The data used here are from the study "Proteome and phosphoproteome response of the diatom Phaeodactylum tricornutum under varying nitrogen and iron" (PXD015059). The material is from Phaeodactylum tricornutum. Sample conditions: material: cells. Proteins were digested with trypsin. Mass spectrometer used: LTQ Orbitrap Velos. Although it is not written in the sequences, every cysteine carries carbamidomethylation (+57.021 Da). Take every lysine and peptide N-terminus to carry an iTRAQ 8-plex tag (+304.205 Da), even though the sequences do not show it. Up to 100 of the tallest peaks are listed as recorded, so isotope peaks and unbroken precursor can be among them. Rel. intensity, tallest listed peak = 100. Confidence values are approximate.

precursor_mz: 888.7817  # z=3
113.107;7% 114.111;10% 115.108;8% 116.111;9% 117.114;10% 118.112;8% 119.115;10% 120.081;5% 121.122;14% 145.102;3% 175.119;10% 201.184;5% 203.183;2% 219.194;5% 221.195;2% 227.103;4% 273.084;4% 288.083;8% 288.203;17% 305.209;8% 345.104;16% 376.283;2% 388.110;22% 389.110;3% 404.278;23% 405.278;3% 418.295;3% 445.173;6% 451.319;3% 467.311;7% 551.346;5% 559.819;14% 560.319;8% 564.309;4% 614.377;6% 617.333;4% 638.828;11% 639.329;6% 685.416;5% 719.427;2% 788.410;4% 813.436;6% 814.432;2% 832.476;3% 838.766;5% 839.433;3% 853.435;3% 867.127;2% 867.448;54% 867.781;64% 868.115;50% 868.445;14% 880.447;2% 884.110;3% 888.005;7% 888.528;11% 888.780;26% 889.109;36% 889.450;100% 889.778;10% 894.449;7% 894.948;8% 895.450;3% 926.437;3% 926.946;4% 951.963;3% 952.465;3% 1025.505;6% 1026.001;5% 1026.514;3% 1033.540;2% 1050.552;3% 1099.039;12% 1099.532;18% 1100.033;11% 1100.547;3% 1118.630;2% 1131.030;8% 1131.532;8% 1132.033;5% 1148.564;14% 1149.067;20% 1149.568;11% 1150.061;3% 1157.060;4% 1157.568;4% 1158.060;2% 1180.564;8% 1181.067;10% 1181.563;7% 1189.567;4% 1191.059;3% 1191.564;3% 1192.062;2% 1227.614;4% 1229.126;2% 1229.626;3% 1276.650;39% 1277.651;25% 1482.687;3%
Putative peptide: VFFDM(ox)EVGGEDVGRIEFELR, 0.99
Modifications: oxidation on M5
Elemental formula: C112[13C]7H182N29[15N]O37S
Error: +0.9 ppm
Explained intensity: 61%
Cleavages seen: 9 of 19
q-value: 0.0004
Protein: Peptidyl-prolyl cis-trans isomerase (PHATRDRAFT_34933, B7FX39)
Position in protein: 6-25
Species: Phaeodactylum tricornutum
Order not fixed by the main ion series: F3-D4, M5-E6, V7-E10, V12-E16, F17-E18
Peak labels: 889.450: precursor^3 2nd isotope; 867.781: precursor-CH4SO^3 isotope; 867.448: precursor-CH4SO^3; 868.115: precursor-CH4SO^3 2nd isotope; 889.109: precursor^3 isotope; 888.780: precursor^3; 404.278: b(1); 288.203: y(2); 868.445: precursor-CH4SO^3 3rd isotope; 121.122: reporter ion; 559.819: y(9)^2; 175.119: y(1); 1181.067: b(18)-NH3^2 isotope; 889.778: precursor^3 3rd isotope; 114.111: reporter ion; 119.115: reporter ion; 117.114: reporter ion; 116.111: reporter ion; 560.319: y(9)^2 isotope; 1131.532: y(19)^2 isotope; 118.112: reporter ion; 894.948: y(16)-CH4SO^2 isotope; 1131.030: y(19)^2; 115.108: reporter ion; 1180.564: b(18)-NH3^2; 894.449: y(16)-CH4SO^2; 113.107: reporter ion; 1181.563: b(18)-NH3^2 2nd isotope; 813.436: b(4); 1132.033: y(19)^2 2nd isotope; 551.346: b(2); 788.410: y(14)^2; 926.946: y(16)^2 isotope; 617.333: y(10)^2; 1227.614: b(8)-H2O; 564.309: y(4); 926.437: y(16)^2; 895.450: y(16)-CH4SO^2 2nd isotope; 405.278: b(1) isotope; 1118.630: y(9); 814.432: b(4) isotope; 376.283: a(1)